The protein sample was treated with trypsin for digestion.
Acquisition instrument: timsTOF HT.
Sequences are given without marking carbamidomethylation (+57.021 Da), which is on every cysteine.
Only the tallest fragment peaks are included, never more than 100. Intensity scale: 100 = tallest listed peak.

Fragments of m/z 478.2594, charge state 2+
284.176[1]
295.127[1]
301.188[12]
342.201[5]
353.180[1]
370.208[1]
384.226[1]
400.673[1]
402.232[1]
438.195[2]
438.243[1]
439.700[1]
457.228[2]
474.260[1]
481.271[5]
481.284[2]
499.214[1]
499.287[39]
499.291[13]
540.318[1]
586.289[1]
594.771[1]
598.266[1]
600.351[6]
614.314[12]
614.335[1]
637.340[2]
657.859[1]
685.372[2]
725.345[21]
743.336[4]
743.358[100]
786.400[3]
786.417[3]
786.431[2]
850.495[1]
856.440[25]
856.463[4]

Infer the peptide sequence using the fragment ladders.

The precursor m/z of 478.2594 at charge 2+ translates to a neutral mass of 954.504 Da.

From the C-terminus, the y series, with water plus one proton (19.018) as its origin:
y? 301.188: +282.170 = a gap, not read here
y? 402.232: +101.044 = T
y? 499.287: +97.055 = P
y? 614.314: +115.027 = perhaps D
y? 743.358: +129.044 = E
y? 856.440: +113.082 = L/I
Mass difference, last y ion to MH+: 99.07 = V

With a proton (1.007) as the starting point, the b ladder from the N-terminus reads:
b? 342.201: +341.194 = a gap, not read here
b? 457.228: +115.027 = perhaps D

So far the sequence reads VLE{115.027}PT{282.170}, with masses in place of the unread parts. L stands for leucine or isoleucine, which have the same mass.

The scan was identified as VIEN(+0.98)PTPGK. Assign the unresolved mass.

N(+0.98) weighs 115.027, for the gap of 115.027.
PGK weighs 282.169, for the gap of 282.170.
Whole peptide: calculated 954.502 Da, measured 954.504.

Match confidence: 99%
Explained peaks:
301.188 y3
342.201 b3
353.180 int PTPG
384.226 y4-H2O
402.232 y4
457.228 b4
481.271 y5-H2O
499.287 y5
614.314 y6
725.345 y7-H2O
743.358 y7
856.440 y8